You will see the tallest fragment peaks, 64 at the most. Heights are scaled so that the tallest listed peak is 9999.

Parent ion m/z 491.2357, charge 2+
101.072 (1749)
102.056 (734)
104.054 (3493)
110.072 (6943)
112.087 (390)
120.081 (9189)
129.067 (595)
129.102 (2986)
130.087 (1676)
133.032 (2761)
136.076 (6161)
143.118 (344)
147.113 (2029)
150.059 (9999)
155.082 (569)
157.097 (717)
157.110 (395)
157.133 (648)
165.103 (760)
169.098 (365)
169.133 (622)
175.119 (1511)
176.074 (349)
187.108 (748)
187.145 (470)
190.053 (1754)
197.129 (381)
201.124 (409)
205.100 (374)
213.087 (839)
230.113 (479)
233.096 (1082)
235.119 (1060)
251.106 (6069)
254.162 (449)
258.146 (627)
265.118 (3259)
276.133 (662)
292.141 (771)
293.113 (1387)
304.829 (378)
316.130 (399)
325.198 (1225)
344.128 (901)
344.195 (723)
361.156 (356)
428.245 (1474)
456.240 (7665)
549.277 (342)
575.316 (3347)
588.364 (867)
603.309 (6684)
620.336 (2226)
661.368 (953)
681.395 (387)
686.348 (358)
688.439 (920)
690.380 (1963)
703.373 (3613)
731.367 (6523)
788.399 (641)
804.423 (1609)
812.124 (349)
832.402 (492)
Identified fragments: 101.072 = Imm-Q; 104.054 = Imm-M; 112.087 = Imm-R-17; 120.081 = Imm-F; 150.059 = y1; 169.098 = internal PA; 230.113 = internal QT; 233.096 = y2-18; 251.106 = y2; 254.162 = b2; 276.133 = internal FQ; 325.198 = b3; 361.156 = y3-18; 428.245 = a4; 456.240 = b4; 575.316 = a5; 603.309 = b5; 703.373 = a6; 731.367 = b6
Best hit: RPAMFQTM (prob. 0.99)
Calculated mass: 980.4572 Da | Mass error: -0.4 ppm | Bond coverage: 6 of 7 | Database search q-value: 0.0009 | Protein match: Aspartate--tRNA(Asp/Asn) ligase (aspS, O32038) | Residues: 137-144 | Organism: Bacillus subtilis | Peptide ends: one end was not made by the enzyme | Order not shown by the fragments: R1-P2

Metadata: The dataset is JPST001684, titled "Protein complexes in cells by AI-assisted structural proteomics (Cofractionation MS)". The origin of the sample is Bacillus subtilis subsp. subtilis str. 168. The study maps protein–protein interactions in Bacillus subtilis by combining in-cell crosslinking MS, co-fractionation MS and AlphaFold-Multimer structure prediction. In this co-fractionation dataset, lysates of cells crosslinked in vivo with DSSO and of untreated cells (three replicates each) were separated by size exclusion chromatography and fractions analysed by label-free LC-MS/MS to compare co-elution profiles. The sample: strain: 168. Enzymatic digestion was performed using trypsin. The spectra were recorded on Q Exactive.